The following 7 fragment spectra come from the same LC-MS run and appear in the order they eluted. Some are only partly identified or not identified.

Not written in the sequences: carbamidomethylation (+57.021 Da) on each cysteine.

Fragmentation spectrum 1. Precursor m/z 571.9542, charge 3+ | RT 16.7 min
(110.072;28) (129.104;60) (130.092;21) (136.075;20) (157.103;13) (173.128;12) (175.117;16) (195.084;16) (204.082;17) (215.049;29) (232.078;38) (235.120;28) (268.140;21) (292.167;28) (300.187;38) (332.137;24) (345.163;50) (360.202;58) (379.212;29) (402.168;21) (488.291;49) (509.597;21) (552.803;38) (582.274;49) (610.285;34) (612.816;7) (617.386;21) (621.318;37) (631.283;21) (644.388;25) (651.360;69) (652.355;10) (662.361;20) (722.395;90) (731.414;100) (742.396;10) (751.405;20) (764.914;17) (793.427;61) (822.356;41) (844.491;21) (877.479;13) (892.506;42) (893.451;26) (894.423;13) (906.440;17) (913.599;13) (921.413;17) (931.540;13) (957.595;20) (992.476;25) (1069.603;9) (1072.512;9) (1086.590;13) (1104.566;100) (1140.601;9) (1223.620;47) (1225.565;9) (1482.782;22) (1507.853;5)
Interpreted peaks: {"immonium H": 110.07, "immonium Y": 136.08, "y1": 175.12, "a2": 204.08, "b2": 232.08, "internal HP": 235.12, "internal YK": 292.17, "b3": 345.16, "y3": 360.20, "internal LQH": 379.21, "y4": 488.29, "y10(2+)": 552.80, "b5": 610.29, "y11-17(2+)": 612.82, "y11(2+)": 621.32, "y5": 651.36, "y6": 722.40, "y7": 793.43, "b7": 822.36, "y8": 892.51, "b8": 921.41, "b9": 992.48, "y10-18": 1086.59, "y10": 1104.57, "y11-18": 1223.62, "y13": 1482.78}
Potential peptides:
- ACLQHPDVAAYKANR (prob. 99%)

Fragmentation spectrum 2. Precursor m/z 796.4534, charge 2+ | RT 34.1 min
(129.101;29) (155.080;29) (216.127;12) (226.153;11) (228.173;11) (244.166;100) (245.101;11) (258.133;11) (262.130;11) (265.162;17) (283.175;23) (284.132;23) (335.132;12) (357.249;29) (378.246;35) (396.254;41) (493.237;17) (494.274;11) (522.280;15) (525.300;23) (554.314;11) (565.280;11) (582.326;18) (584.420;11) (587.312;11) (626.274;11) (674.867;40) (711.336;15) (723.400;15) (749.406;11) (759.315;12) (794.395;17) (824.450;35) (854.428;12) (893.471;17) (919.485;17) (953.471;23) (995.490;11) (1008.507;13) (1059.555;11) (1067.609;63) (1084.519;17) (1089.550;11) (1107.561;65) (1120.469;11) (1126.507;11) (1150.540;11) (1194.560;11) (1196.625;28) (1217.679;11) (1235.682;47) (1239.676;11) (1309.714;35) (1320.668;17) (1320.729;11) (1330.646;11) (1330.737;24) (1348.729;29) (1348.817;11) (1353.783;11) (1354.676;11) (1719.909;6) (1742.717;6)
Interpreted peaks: {"y1-18": 129.10, "b2": 155.08, "y2-18": 226.15, "y2": 244.17, "b3-18": 265.16, "b3": 283.18, "y3": 357.25, "b4-18": 378.25, "b4": 396.25, "b5": 525.30, "b6": 582.33, "y5": 584.42, "b13(2+)": 674.87, "b14(2+)": 723.40, "b8": 794.40, "b9": 893.47, "b10": 1008.51, "y10": 1067.61, "b11-18": 1089.55, "b11": 1107.56, "b12": 1235.68, "y12": 1309.71, "b13-18": 1330.74, "b13": 1348.73}
Potential peptides:
- GPKLEGPDVDVKIPK (prob. 99%)

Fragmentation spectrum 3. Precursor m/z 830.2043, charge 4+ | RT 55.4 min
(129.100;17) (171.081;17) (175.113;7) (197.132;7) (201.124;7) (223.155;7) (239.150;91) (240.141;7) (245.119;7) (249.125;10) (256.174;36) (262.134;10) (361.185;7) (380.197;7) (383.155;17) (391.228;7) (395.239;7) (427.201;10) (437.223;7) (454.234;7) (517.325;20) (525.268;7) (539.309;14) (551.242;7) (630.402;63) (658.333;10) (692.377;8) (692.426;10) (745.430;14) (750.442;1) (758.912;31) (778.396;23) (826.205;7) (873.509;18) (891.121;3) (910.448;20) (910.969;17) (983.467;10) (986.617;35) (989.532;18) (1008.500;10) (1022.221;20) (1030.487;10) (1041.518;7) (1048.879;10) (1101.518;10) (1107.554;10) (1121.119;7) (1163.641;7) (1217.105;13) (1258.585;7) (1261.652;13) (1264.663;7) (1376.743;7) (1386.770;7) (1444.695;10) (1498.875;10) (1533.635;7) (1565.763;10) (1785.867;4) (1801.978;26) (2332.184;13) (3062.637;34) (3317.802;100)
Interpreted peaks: {"b2-17": 239.15, "b2": 256.17, "b9(2+)": 539.31, "y6": 630.40, "y7": 745.43, "b13(2+)": 758.91, "y8": 873.51, "y9": 986.62, "y13": 1498.88, "y16": 1801.98, "b20": 2332.18, "y27": 3062.64, "precursor": 3317.80}
Potential peptides:
- VRPPLEQTRPVQDSTDRLQDIKDIAATVR (prob. 90%)

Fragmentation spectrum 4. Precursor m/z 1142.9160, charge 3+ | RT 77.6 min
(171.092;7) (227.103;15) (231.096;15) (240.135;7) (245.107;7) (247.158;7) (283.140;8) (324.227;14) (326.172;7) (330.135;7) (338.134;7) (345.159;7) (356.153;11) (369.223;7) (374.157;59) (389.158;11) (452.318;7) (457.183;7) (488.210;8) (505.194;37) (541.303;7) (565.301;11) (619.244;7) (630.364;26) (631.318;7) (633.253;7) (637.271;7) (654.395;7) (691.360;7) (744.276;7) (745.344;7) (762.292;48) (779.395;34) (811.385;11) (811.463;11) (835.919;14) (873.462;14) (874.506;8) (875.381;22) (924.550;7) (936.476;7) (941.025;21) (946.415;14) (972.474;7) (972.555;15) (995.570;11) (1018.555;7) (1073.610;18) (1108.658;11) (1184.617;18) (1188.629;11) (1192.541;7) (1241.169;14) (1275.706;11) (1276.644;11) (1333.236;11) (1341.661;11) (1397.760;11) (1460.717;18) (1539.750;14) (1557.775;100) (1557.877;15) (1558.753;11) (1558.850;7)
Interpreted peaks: {"b2-18": 227.10, "internal TE": 231.10, "internal PGQ": 283.14, "internal PLL": 324.23, "b3": 374.16, "b4": 505.19, "y5-18": 541.30, "y6": 630.36, "b5": 633.25, "b6-18": 744.28, "b6": 762.29, "y15(2+)": 779.40, "y8": 873.46, "b7": 875.38, "y18(2+)": 941.03, "b8": 946.42, "y9": 972.56, "y10": 1073.61, "y22(2+)": 1184.62, "y11": 1188.63, "y23(2+)": 1241.17, "y25(2+)": 1333.24, "b24(2+)": 1341.66, "y26(2+)": 1397.76, "y14": 1460.72, "y15-18": 1539.75, "y15": 1557.78}
Potential peptides:
- [Acetyl]-TTEMQEIAITEEKPLLPGQSDTVKDAEIAAR (prob. 99%)

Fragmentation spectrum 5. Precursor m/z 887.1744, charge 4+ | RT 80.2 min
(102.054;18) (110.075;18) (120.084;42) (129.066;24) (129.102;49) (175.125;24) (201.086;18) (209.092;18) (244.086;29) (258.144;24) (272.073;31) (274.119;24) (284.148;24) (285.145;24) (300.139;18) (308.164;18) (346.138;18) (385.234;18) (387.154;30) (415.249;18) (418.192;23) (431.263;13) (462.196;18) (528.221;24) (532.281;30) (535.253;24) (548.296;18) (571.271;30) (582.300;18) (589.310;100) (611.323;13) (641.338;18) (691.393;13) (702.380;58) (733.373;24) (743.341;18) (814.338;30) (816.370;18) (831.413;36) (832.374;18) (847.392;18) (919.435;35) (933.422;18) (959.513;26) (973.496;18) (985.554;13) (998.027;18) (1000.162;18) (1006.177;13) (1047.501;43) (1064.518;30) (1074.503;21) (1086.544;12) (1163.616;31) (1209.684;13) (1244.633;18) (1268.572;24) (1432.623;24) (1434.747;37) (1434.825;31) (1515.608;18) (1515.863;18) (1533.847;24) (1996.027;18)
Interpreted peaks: {"a1": 102.05, "immonium F": 120.08, "y1-18": 129.10, "b2-18": 272.07, "y4-17": 418.19, "y5": 532.28, "y11(2+)": 582.30, "y7": 702.38, "b7-18": 814.34, "y8": 831.41, "b7": 832.37, "y9": 959.51, "y19(2+)": 998.03, "b9-18": 1074.50, "y11": 1163.62, "b12-18": 1432.62, "y14": 1434.75, "y15": 1533.85}
Potential peptides:
- ECLESGRLFQDDTFEANVSALGFKELGPNSSK (prob. 90%)

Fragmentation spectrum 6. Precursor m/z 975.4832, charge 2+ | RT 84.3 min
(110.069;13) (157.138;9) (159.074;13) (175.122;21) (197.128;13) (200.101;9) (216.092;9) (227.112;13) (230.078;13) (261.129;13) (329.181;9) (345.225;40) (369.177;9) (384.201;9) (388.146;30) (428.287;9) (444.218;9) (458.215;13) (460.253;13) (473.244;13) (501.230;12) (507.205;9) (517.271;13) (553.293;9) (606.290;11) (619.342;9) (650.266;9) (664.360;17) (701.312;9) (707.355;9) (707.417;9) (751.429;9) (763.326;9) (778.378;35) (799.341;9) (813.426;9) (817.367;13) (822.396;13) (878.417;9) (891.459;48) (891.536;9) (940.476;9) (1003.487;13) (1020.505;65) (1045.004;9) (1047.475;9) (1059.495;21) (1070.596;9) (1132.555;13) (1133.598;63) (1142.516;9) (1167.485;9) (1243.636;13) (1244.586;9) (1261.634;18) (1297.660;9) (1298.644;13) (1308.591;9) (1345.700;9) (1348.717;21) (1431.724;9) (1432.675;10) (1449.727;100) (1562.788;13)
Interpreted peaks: {"b2": 159.07, "y1": 175.12, "internal ND": 230.08, "internal SQL": 329.18, "y3": 345.23, "b4": 388.15, "y4": 460.25, "b5": 501.23, "y5": 517.27, "y7": 778.38, "b8": 817.37, "y8": 891.46, "y9-17": 1003.49, "y9": 1020.51, "b10": 1059.50, "y10": 1133.60, "y11-18": 1243.64, "y11": 1261.63, "y13-18": 1431.72, "y13": 1449.73, "y14": 1562.79}
Potential peptides:
- SANDITSQLEINFGDLGR (prob. 99%)

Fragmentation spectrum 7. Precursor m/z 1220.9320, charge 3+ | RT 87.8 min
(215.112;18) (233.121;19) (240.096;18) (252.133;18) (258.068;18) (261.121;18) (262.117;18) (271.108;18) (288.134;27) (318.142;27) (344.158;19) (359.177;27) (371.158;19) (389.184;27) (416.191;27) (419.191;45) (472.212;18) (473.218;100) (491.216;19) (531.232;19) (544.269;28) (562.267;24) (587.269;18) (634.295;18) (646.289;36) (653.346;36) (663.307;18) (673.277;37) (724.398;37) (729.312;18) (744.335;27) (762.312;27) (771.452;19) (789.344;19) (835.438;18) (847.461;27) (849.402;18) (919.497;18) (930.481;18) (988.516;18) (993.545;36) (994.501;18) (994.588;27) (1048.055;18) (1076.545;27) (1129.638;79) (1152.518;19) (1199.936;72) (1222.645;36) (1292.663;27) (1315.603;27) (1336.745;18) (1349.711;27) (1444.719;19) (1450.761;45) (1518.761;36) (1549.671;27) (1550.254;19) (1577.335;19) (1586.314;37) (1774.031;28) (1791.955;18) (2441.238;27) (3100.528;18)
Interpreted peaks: {"b5": 344.16, "internal MQV": 359.18, "internal FAEA": 419.19, "b6-18": 473.22, "b6": 491.22, "b7": 562.27, "y5": 653.35, "y6": 724.40, "b9-18": 744.34, "y14(2+)": 847.46, "y10": 1222.65, "y26(2+)": 1550.25}
Potential peptides:
- AGAGSFAEAM[Oxidation]ANFVNEKQQMQVLNDRLATYLEK (prob. 45%)
- AGAGSFAEAMANFVNEKQQM[Oxidation]QVLNDRLATYLEK (prob. 10%)
- other (prob. 45%)
Same sequence; the site is what is uncertain.

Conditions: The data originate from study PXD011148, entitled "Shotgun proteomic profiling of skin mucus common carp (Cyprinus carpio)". Source organism: Cyprinus carpio. The study examines how common carp skin mucus proteins change after exposure to the ciliate parasite Ichthyophthirius multifiliis. Fish were exposed by cohabitation with naturally infected gourami, and their skin mucus was sampled at 1 and 9 days post-exposure, alongside non-exposed controls (3 fish per group). Peptides were generated by digestion with trypsin. Recorded on TripleTOF 5600.